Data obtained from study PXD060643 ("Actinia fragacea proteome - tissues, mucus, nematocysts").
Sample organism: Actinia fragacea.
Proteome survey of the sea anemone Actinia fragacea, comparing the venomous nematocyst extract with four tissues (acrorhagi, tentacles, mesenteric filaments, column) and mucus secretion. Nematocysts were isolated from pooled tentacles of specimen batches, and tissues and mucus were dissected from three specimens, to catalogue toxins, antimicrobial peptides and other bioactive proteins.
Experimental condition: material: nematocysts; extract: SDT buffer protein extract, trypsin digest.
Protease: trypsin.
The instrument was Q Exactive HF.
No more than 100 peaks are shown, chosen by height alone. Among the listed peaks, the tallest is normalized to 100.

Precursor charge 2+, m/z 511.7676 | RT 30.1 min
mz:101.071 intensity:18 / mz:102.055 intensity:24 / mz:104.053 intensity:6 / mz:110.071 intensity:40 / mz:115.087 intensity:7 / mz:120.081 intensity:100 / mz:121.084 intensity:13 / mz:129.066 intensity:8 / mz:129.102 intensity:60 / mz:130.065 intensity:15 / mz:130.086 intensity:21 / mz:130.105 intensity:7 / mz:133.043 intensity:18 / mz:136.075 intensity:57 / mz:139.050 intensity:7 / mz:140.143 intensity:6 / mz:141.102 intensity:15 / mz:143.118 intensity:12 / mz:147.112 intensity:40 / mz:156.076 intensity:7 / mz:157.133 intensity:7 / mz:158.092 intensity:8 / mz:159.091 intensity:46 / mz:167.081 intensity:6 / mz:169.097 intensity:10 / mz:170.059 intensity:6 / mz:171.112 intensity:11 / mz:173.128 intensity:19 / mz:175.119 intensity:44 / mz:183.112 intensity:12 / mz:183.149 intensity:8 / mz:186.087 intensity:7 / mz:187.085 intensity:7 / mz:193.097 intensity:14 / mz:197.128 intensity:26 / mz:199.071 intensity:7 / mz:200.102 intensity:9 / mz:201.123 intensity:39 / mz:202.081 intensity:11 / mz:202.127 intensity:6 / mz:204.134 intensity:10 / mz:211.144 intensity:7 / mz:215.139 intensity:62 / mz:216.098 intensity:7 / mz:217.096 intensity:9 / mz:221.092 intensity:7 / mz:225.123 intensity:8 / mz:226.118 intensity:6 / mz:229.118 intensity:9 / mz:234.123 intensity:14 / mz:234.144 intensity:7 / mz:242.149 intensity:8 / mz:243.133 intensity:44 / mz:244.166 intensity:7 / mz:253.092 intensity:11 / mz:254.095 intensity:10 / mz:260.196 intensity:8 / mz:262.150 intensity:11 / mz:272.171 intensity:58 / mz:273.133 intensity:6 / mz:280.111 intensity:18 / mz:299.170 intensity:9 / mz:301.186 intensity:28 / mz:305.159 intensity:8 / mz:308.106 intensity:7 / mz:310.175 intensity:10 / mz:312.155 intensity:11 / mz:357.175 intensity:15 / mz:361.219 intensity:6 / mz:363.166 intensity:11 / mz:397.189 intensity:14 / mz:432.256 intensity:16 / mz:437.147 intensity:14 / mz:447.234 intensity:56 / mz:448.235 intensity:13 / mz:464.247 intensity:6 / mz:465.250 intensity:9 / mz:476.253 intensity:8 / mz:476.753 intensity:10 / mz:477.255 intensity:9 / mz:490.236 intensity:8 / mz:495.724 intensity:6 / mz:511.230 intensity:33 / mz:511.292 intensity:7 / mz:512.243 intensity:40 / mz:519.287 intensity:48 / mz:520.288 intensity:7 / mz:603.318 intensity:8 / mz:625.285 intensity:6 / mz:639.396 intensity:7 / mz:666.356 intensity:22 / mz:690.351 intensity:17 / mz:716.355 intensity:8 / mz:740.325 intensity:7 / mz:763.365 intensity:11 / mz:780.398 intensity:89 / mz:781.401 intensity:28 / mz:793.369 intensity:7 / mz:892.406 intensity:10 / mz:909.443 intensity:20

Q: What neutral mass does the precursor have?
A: Result 1021.521 Da; calc: (m/z − 1.00728) × 2.

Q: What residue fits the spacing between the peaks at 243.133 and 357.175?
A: Observed 114.042, residue mass 114.043, matched to asparagine (N).

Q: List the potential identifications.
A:
1. LENFSAVSR, probability 99%

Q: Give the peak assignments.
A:
102.06 → immonium E
120.08 → immonium F
121.08 → immonium F isotope
158.09 → y1-NH3+
175.12 → y1+
215.14 → a2+
225.12 → b2-H2O+
243.13 → b2+
262.15 → y2+
357.18 → b3+
361.22 → y3+
432.26 → y4+
519.29 → y5+
520.29 → y5+ isotope
666.36 → y6+
763.37 → y7-NH3+
780.40 → y7+
781.40 → y7+ isotope
892.41 → y8-NH3+
909.44 → y8+

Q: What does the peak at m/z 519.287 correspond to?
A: At m/z 519.287 the ion is y5+, which denotes the last 5 residues (SAVSR), charge 1+.